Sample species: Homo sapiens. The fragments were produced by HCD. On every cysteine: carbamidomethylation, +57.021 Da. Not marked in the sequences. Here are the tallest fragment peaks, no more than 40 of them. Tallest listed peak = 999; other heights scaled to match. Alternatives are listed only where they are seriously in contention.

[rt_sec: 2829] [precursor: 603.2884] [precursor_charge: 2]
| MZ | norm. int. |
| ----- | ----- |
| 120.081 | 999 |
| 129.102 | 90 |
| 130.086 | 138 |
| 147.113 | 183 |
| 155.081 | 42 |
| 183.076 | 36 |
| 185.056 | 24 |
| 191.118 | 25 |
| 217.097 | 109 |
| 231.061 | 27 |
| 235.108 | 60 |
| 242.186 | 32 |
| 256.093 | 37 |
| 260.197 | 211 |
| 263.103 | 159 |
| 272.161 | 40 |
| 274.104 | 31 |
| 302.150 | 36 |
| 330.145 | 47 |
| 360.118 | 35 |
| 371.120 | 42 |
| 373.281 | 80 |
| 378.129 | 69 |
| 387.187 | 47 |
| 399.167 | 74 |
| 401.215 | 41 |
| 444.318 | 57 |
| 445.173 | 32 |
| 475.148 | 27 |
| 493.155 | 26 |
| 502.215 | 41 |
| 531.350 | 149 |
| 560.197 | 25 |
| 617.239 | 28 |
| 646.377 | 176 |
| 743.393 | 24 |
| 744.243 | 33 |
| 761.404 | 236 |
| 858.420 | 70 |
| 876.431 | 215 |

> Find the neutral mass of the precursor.
1204.562 Da, where the mass equals 2 times (m/z − 1.00728).

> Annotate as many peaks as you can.
y(1) (147.113) | y(2) (260.197) | y(3) (373.281) | y(4) (444.318) | y(5) (531.350) | y(6) (646.377) | y(7) (761.404) | y(8) (876.431) | b(2) (183.076) | b(3) (330.145) | b(4) (445.173) | b(5) (560.197) | y(1)-H2O (129.102) | y(1)-NH3 (130.086) | y(2)-H2O (242.186) | y(7)-H2O (743.393) | y(8)-H2O (858.420) | b(7)-H2O (744.243) | a(2) (155.081) | a(3) (302.150) | internal DD (231.061) | internal FD-CO (235.108) | internal DSA-H2O (256.093) | internal FD (263.103) | internal SAL (272.161) | internal DSA (274.104) | internal FDD (378.129) | internal DSAL (387.187) | internal FDDD (493.155) | F immonium (120.081)

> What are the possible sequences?
1) [Gln->pyro-Glu]-QAFDDDSALLK (99%)

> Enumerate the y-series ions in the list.
y1, y2, y3, y4, y5, y6, y7 and y8.

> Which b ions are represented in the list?
b2, b3, b4 and b5.